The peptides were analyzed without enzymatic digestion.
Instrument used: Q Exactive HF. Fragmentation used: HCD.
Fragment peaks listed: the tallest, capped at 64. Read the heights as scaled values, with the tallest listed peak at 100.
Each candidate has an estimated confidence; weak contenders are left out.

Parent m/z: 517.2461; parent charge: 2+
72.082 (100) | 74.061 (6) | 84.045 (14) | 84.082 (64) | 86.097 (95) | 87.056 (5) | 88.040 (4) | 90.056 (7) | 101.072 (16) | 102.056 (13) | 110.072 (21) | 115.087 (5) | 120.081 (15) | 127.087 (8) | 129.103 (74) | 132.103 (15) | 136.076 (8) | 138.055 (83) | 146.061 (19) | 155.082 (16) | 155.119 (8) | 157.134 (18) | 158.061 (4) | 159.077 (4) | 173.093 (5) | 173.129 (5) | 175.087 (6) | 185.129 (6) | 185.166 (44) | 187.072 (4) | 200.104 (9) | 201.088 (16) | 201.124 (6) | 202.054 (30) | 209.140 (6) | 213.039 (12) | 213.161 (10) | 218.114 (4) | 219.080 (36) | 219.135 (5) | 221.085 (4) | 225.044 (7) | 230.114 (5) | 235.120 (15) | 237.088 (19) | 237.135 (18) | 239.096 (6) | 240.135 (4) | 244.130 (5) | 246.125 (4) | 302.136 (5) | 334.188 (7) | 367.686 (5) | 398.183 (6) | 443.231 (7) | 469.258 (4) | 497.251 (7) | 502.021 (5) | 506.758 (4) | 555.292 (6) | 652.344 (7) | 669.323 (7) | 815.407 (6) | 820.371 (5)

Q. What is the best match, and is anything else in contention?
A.
1. AM(ox)YPHVTQA | 0.99

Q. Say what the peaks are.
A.
* 72.082 = V immonium
* 219.080 = b(2)+
* 110.072 = H immonium
* 201.088 = y(2)-NH3+
* 155.082 = b(2)-CH4SO+
* 101.072 = Q immonium
* 84.045 = Q-NH3 immonium
* 200.104 = y(2)-H2O+
* 136.076 = Y immonium
* 652.344 = y(6)+
* 90.056 = y(1)+
* 497.251 = int YPHV
* 334.188 = int PHV
* 815.407 = y(7)+
* 555.292 = y(5)+
* 74.061 = T immonium
* 398.183 = int YPH
* 302.136 = y(3)-NH3+
* 218.114 = y(2)+

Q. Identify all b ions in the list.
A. b2.